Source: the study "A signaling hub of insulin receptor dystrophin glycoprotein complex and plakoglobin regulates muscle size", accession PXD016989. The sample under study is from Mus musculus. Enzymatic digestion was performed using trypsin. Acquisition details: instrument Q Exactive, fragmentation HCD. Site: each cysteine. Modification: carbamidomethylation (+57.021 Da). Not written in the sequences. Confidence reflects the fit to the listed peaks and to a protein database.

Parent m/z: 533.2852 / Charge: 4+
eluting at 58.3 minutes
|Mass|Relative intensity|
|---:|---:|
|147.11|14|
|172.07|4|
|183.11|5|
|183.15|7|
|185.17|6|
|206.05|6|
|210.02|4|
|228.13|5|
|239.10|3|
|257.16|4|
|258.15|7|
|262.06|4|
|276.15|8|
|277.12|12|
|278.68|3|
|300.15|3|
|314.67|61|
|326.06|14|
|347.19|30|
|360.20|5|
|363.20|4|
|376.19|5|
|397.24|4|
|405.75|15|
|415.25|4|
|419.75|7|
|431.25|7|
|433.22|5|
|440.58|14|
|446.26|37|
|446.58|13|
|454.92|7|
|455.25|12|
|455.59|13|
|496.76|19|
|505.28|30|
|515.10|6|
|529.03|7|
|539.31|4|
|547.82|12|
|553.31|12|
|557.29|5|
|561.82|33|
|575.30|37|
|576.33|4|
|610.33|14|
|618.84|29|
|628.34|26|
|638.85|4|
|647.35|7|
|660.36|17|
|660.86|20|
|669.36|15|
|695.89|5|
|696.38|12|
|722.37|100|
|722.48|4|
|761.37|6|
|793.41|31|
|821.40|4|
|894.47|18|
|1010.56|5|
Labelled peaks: y1 = 147.11, GN internal = 172.07, NL internal = 228.13, b4^2 = 257.16, y2-H2O = 258.15, y2 = 276.15, FE internal = 277.12, EVA internal = 300.15, b5^2 = 314.67, y3 = 347.19, b6^2 = 363.20, FEV internal = 376.19, b7^2 = 419.75, y4 = 446.26, b12^3 = 446.58, b9-NH3^2 = 496.76, b9^2 = 505.28, prec-NH3^4 = 529.03, b10-NH3^2 = 553.31, y5-H2O = 557.29, b10^2 = 561.82, y5 = 575.30, b5-H2O = 610.33, b11^2 = 618.84, b5 = 628.34, b12-H2O^2 = 660.36, b12-NH3^2 = 660.86, b12^2 = 669.36, b13-H2O^2 = 695.89, b13-NH3^2 = 696.38, y6 = 722.37, y7 = 793.41, y8 = 894.47
Proposed sequence: LRKDDPIGNLNTAFEVAEK
Est. probability: 99%
Mass error: +0.0 ppm; Intensity explained: 77%; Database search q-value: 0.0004; Protein: Alpha-actinin-3 (Actn3, O88990); Location: 209-227; Organism: Mus musculus